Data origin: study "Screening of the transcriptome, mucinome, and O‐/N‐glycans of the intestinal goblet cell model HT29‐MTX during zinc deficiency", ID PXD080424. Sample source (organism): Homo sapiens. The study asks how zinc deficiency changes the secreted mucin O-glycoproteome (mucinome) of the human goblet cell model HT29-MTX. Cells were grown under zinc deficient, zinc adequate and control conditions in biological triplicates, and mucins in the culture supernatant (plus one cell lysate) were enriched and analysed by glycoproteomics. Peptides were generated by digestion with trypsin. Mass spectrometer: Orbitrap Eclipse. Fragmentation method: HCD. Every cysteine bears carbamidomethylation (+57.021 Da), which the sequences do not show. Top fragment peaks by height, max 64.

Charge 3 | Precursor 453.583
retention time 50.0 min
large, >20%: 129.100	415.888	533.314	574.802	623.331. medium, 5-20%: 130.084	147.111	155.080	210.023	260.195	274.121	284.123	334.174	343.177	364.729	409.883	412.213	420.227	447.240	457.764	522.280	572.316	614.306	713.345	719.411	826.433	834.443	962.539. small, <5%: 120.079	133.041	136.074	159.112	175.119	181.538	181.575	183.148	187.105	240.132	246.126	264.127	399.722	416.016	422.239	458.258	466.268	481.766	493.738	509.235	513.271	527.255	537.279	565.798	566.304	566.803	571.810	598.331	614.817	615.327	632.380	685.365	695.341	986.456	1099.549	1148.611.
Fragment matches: 130.084 = y1-NH3 | 147.111 = y1 | 155.080 = internal-PG | 183.148 = a2 | 246.126 = internal-IC-CO | 260.195 = y2 | 274.121 = internal-IC | 284.123 = internal-PGE | 415.888 = y11^3 | 420.227 = y3 | 481.766 = y8^2 | 533.314 = y4 | 537.279 = y9-H2O^2 | 565.798 = y10-H2O^2 | 566.304 = y10-H2O^2 13C | 566.803 = y10-H2O^2 13C2 | 574.802 = y10^2 | 614.817 = y11-NH3^2 | 623.331 = y11^2 | 632.380 = y5 | 719.411 = y6 | 826.433 = b8 | 834.443 = y7 | 962.539 = y8 | 1099.549 = b10 | 1148.611 = y10
Call: IPGEKDSVICLK (firm)
Modifications: only the fixed ones; Molecular formula: C59H103N15O19S; Calculated mass: 1357.7275 Da; Bonds covered: 10 of 11; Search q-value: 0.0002; Protein: Complement decay-accelerating factor (CD55, P08174); Organism: Homo sapiens; Measured neutral mass: 1357.727 Da; Order not fixed by the main ion series: G3-E4